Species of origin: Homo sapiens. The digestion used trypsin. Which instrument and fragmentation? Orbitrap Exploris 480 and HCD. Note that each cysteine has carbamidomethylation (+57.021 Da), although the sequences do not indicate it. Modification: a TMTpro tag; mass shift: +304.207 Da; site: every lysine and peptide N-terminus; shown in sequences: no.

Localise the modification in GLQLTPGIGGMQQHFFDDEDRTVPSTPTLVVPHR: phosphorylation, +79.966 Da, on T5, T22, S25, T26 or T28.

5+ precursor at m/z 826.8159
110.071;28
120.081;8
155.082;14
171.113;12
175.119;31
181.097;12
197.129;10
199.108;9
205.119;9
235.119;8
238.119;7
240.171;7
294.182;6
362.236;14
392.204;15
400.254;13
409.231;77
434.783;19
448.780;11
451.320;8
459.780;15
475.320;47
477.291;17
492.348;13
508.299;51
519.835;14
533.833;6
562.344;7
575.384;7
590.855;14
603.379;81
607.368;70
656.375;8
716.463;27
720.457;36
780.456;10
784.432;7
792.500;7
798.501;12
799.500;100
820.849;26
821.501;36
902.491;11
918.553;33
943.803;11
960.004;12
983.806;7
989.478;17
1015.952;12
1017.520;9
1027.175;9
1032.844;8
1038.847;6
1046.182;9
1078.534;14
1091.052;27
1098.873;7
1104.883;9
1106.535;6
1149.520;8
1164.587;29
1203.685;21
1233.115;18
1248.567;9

So it is T5: GLQLT(+79.97)PGIGGMQQHFFDDEDRTVPSTPTLVVPHR. A modification at T5 accounts for y19²⁺ at 1091.052, y20²⁺ at 1164.587 and y21²⁺ at 1233.115, whereas one at T22 does not. Take y19²⁺ at 1091.052, y20²⁺ at 1164.587 and y11 at 1203.685: this evidence fits T5 and not S25. Looking at y19²⁺ at 1091.052, y20²⁺ at 1164.587 and y11 at 1203.685, the match is with T5, not with T26.

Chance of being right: 99%
Assigned peaks: immonium H = 110.071, immonium F = 120.081, int(PG) = 155.082, int(GI) = 171.113, y1 = 175.119, int(TP-H2O) = 181.097, int(VP) = 197.129, int(TP) = 199.108, y3²⁺ = 205.119, int(PH) = 235.119, b1 = 362.236, y3-NH3 = 392.204, y3 = 409.231, y8²⁺ = 459.780, b2 = 475.320, y4 = 508.299, a3 = 575.384, b3 = 603.379, y5 = 607.368, b4 = 716.463, y6 = 720.457, y14²⁺ = 780.456, b5-H3PO4 = 799.500, y7 = 821.501, y16²⁺ = 902.491, y8 = 918.553, y17²⁺ = 960.004, y26³⁺ = 989.478, y18²⁺ = 1017.520, y27³⁺ = 1027.175, y28³⁺ = 1046.182, y29³⁺ = 1078.534, y19²⁺ = 1091.052, b17²⁺ = 1106.535, y20²⁺ = 1164.587, y11 = 1203.685, y21²⁺ = 1233.115